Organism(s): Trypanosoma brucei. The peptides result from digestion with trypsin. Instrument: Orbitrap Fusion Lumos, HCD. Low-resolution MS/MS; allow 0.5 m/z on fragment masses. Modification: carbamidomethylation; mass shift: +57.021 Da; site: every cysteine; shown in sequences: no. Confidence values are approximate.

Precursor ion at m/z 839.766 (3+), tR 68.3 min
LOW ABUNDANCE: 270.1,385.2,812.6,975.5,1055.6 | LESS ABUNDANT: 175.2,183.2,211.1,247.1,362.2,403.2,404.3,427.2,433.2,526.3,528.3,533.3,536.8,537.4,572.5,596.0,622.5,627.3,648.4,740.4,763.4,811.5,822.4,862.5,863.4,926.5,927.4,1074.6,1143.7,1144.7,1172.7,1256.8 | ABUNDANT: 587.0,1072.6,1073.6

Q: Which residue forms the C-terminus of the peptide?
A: R (arginine).

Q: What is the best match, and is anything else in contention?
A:
* TPAEEVIADYTALAPLVDDEKTR (0.99)

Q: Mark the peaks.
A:
y1	175.2
y4	533.3
y5	648.4
y6	763.4
y7	862.5
y8	975.5
y9	1072.6
y9^2+	536.8
y10	1143.7
y10^2+	572.5
y11	1256.8
b3	270.1
b5	528.3
b6	627.3
b7	740.4
b8	811.5
b9	926.5
b11^2+	596.0
y9-17	1055.6
b11-18^2+	587.0
b12-18^2+	622.5
b8 isotope	812.6
y7 isotope	863.4
b9 isotope	927.4
y9 isotope	1073.6
y10 isotope	1144.7

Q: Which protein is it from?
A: Uncharacterized protein (Tb06.4M18.330, Q584U8), residues 95 to 117.

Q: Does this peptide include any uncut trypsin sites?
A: missed=1; after K21.

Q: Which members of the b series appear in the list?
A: b3, b5, b6, b7, b8, b9 and b11.

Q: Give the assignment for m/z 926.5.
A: m/z 926.5 represents b9, namely the first 9 residues (TPAEEVIAD), charge 1+.